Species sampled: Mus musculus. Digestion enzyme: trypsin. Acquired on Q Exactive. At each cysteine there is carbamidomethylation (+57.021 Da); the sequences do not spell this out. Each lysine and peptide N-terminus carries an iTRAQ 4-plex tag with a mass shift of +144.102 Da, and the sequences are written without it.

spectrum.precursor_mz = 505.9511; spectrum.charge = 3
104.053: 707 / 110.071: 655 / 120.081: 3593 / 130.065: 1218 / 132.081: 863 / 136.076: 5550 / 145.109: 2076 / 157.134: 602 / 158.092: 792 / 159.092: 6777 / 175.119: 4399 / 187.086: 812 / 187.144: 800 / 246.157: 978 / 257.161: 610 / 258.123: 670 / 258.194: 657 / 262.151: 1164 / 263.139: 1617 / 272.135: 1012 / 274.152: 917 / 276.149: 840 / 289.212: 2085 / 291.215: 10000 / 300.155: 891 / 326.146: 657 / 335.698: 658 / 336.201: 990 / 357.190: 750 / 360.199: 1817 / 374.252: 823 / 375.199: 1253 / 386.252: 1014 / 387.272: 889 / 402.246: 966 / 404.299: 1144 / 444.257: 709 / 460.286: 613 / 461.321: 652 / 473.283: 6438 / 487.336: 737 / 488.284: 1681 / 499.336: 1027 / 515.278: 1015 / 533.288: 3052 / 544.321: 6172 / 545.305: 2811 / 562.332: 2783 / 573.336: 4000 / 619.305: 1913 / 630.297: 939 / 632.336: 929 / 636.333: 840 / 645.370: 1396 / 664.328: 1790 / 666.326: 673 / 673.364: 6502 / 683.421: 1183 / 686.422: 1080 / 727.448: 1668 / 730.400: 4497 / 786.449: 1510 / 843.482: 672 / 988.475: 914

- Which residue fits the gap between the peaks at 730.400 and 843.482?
  Gap: 113.082 | Match: leucine or isoleucine (L/I) | Residue mass: 113.084

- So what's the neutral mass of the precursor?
  A neutral mass of 1514.831 Da follows from (m/z − 1.00728) × 3.

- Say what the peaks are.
  175.119 (y1 +R); 360.199 (y3 +AN); 473.283 (y4 +L); 544.321 (y5 +A); 730.400 (y6 +W); 843.482 (y7 +I); 274.152 (b1 +E); 375.199 (b2 +T); 488.284 (b3 +L); 545.305 (b4 +G); 673.364 (b5 +Q); 786.449 (b6 +I); 158.092 (y1-NH3); 272.135 (y2-NH3); 357.190 (b2-H2O); 246.157 (a1); 460.286 (a3); 645.370 (a5); 258.123 (internal WA); 159.092 (imm. W); 145.109 (intact tag)

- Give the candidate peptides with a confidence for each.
  ETLGQIWALANR
Probability: 0.99

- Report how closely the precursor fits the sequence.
  The m/z should be 505.9515 in theory, so the error is -0.8 ppm.

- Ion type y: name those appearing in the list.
  y1, y3, y4, y5, y6 and y7.

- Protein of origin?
  Synergin gamma (Synrg, Q5SV85), residues 331 to 342.

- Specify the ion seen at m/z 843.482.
  The peak at m/z 843.482 is assigned to y7, which represents the last 7 residues (IWALANR), charge 1+.